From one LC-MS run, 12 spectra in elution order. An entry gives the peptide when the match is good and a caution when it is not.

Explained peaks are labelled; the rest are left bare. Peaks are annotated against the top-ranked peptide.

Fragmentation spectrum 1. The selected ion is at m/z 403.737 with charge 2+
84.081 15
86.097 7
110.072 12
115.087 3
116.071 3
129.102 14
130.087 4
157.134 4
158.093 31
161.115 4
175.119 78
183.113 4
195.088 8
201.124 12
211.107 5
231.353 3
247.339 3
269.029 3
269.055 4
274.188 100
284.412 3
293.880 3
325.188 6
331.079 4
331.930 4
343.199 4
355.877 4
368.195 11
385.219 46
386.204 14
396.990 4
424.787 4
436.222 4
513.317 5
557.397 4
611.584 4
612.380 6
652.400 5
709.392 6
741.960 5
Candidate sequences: no reliable match

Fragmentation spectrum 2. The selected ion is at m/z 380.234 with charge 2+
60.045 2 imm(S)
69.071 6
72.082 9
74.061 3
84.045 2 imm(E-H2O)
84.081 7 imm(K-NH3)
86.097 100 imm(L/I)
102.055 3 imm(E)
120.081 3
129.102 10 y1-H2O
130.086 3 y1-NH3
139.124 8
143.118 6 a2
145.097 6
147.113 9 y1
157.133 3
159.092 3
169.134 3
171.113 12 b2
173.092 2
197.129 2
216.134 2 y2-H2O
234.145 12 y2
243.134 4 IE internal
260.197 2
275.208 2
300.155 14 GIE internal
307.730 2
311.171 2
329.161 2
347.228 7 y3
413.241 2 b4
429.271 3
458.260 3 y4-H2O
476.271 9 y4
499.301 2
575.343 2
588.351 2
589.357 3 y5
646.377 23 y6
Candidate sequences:
1. IGIEISK - high, 95%
Theoretical neutral mass: 758.4538 Da
Matched intensity: 77%

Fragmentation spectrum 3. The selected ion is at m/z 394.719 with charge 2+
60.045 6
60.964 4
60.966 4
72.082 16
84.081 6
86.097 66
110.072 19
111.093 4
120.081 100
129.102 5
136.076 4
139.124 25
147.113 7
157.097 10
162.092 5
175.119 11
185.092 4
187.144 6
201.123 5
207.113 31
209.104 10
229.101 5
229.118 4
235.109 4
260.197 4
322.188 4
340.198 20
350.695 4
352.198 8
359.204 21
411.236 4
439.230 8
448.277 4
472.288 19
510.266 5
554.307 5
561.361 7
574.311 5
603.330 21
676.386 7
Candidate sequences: unknown

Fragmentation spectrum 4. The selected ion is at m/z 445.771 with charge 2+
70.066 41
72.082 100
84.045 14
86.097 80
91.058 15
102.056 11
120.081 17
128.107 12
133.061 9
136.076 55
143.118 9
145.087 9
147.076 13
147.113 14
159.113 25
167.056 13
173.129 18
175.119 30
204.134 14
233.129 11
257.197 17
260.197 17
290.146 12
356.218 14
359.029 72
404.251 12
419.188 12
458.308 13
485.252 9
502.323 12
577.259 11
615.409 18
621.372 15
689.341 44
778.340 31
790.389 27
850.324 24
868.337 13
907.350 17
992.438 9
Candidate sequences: no peptide assigned

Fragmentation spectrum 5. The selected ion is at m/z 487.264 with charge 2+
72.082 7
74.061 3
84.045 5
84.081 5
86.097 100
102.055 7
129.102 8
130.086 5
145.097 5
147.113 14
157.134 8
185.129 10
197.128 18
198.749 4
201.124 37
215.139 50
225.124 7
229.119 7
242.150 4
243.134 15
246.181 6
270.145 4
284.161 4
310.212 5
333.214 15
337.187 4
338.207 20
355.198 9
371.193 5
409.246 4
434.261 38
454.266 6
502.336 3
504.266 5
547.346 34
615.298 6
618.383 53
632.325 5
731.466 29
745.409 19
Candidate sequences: unknown
Several fragments fit a peptide of similar m/z: ELLAITSVK (2+, m/z 487.30): y1 147.113, b2 243.134, y2 246.181, y3 333.214, y4 434.261, y5 547.346, y6 618.383, y7 731.466

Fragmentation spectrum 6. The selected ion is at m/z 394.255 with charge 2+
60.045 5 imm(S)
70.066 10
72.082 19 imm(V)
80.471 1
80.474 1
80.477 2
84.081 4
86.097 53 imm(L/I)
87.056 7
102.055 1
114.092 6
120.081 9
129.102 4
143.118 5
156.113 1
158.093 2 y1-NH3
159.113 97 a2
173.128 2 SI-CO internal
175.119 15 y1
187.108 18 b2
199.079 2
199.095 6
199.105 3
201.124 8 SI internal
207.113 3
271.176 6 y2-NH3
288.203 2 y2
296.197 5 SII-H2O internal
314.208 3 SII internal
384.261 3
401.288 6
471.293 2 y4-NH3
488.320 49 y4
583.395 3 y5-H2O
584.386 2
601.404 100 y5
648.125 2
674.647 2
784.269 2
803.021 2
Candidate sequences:
1. VSIISIR - low, 40%
2. VSISIIR - very low, 25%
The peaks leave doubt about the order of one residue pair.

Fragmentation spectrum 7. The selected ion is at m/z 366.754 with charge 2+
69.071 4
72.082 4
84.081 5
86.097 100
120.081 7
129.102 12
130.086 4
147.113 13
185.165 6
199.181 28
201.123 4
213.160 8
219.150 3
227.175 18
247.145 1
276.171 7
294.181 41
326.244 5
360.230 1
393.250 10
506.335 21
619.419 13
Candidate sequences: not identified

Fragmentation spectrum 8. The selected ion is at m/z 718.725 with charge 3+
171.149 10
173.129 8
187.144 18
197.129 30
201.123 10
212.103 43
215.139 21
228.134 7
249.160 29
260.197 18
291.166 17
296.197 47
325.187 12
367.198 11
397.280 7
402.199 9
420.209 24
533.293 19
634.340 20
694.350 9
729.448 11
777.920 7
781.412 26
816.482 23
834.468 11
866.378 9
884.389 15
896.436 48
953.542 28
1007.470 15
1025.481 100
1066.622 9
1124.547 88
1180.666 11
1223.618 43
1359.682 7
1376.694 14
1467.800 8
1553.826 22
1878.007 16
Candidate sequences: unknown

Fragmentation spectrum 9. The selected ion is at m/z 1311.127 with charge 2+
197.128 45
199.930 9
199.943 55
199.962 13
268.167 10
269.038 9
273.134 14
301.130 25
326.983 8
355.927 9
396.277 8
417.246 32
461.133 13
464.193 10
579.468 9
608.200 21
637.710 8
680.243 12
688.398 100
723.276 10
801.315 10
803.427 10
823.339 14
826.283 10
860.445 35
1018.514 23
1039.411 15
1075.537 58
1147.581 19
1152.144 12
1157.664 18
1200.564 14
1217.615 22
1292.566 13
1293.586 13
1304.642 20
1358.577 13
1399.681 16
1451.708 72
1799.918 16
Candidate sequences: no reliable match

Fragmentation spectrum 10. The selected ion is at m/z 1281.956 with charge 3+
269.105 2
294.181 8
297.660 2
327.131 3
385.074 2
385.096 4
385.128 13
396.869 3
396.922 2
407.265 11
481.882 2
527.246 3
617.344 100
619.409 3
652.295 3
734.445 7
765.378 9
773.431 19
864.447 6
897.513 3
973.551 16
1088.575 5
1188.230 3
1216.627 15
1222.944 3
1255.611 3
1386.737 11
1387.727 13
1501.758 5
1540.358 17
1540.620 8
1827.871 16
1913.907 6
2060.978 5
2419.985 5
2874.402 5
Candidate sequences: not identified

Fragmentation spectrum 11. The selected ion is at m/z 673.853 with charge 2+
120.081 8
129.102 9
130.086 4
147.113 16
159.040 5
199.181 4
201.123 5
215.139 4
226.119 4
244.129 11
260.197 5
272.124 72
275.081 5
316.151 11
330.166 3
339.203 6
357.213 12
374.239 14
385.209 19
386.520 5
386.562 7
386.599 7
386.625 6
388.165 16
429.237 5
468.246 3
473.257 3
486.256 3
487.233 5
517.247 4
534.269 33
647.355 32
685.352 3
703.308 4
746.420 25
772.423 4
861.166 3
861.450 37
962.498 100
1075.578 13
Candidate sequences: no reliable match

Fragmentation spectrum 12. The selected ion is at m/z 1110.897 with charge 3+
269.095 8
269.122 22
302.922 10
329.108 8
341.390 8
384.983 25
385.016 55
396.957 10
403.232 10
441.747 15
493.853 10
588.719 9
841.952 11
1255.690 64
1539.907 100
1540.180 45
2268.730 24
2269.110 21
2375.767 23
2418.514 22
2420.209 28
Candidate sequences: unassigned

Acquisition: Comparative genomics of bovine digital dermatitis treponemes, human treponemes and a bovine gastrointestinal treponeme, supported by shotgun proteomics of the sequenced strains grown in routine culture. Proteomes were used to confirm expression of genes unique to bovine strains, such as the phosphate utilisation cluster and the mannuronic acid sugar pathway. Sample conditions: organism: Treponema phagedenis; material: cell pellet. enzyme=trypsin. Measured on Q Exactive.